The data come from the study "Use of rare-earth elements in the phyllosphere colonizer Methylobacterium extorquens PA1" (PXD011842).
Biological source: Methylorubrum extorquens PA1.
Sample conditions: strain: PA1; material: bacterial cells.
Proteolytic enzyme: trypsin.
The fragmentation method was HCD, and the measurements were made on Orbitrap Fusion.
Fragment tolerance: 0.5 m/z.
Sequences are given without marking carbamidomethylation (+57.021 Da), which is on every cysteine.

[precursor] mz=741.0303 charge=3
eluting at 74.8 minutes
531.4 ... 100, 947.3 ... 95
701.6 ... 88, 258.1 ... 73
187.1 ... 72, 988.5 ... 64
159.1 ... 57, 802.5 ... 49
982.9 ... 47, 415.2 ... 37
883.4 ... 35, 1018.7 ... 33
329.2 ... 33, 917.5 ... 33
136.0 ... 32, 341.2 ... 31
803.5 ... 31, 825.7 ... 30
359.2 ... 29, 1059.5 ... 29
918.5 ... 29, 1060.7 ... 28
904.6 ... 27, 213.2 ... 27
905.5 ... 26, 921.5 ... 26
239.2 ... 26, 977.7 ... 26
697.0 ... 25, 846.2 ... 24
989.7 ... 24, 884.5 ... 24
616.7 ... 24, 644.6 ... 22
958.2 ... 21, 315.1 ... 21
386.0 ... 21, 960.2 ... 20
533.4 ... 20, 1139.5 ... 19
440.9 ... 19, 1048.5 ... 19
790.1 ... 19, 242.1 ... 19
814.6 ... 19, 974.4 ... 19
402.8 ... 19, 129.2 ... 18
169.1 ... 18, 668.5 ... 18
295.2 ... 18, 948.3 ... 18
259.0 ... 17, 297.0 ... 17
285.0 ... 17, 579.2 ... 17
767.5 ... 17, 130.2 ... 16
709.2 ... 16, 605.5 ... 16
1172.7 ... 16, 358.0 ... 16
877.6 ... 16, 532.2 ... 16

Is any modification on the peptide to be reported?
No modification to report.

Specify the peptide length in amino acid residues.
Its length is 23 residues.

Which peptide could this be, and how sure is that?
* DAAAGADAYDKLAADTGIGDALR, 0.99

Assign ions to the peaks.
imm(Y) = 136.0, a2+ = 159.1, b2-H2O+ = 169.1, b2+ = 187.1, b3+ = 258.1, b4+ = 329.2, y3-H2O+ = 341.2, y3+ = 359.2, y5+ = 531.4, y7+ or b15-H2O++ = 701.6, y15++ = 790.1, y8+ = 802.5, y8+ isotope = 803.5, y16++ = 825.7, b18++ = 846.2, y17++ = 883.4, y9+ = 917.5, b10+ = 921.5, y19++ = 947.3, y20++ = 982.9, y10+ = 988.5, y10+ isotope = 989.7, y11+ = 1059.5, y12+ = 1172.7

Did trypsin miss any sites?
1, after K11.

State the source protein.
Tetratricopeptide repeat protein (KEC54_22720, A0AAX3WFA1), residues 109 to 131 (other genes whose proteins hold it: 1).